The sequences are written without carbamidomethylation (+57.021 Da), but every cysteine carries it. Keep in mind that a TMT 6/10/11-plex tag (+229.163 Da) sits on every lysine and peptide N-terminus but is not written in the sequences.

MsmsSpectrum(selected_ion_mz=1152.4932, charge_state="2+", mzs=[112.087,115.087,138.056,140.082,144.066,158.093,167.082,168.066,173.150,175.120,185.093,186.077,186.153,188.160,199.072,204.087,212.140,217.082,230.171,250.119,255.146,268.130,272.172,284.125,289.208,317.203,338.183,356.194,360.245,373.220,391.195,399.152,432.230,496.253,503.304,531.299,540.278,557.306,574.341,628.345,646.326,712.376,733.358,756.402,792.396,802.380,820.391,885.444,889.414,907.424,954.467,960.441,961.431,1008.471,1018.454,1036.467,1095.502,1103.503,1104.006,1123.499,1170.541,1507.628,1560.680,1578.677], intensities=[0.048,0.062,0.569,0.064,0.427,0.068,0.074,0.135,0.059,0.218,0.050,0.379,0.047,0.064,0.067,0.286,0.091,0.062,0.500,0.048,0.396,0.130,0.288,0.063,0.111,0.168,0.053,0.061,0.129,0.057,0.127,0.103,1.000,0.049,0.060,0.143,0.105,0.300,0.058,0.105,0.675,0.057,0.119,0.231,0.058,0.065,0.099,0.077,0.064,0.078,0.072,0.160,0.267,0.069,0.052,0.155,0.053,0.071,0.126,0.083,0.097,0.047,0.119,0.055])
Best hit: SDVDSSSESES(+79.97)EGAAPSTPR
Reliability: very high
Competing matches: none
Modifications: phosphorylation on S11
Chemical formula: C85[13C]4H144N24[15N]O44P
Monoisotopic mass: 2302.9641 Da
Mass error: +3.4 ppm
Share of listed intensity explained: 65%
Backbone bonds with an ion: 16 of 19
From protein: Treacle protein (Tcof1, O08784)
Protein positions: 603-622
What each peak is: immonium R-NH3 at 112.087; y1-NH3 at 158.093; internal PS-H2O at 167.082; y1 at 175.120; internal PS at 185.093; internal SE-H2O at 199.072; internal SE at 217.082; cleaved tag at 230.171; y2-NH3 at 255.146; y2 at 272.172; a1 at 289.208; b1 at 317.203; y3-NH3 at 356.194; y3 at 373.220; b2 at 432.230; a3 at 503.304; b3 at 531.299; y5-NH3 at 540.278; y5 at 557.306; y6 at 628.345; b4 at 646.326; b5 at 733.358; y8 at 756.402; a6 at 792.396; b6-H2O at 802.380; b6 at 820.391; y9 at 885.444; b7-H2O at 889.414; b7 at 907.424; y10-H3PO4 at 954.467; a8 at 1008.471; b8-H2O at 1018.454; b8 at 1036.467; a9 at 1095.502; parent-H3PO4++ at 1103.503; parent-H3PO4++ iso1 at 1104.006; b9 at 1123.499; y12-H3PO4 at 1170.541; b13-H3PO4 at 1507.628; y16-H3PO4 at 1560.680; b14-H3PO4 at 1578.677

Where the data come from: Sample origin: Mus musculus. The study examines signaling changes underlying beta-cell dysfunction in obese diabetic db/db mice and their recovery toward a normal phenotype when moved from a hyperglycemic to a euglycemic environment. Pancreatic islets from db/db and wild-type mice were profiled by TMT-based quantitative phosphoproteomics and sialylated N-glycopeptide proteomics. Sample details: strain: C57BL/6J; material: pancreatic islets.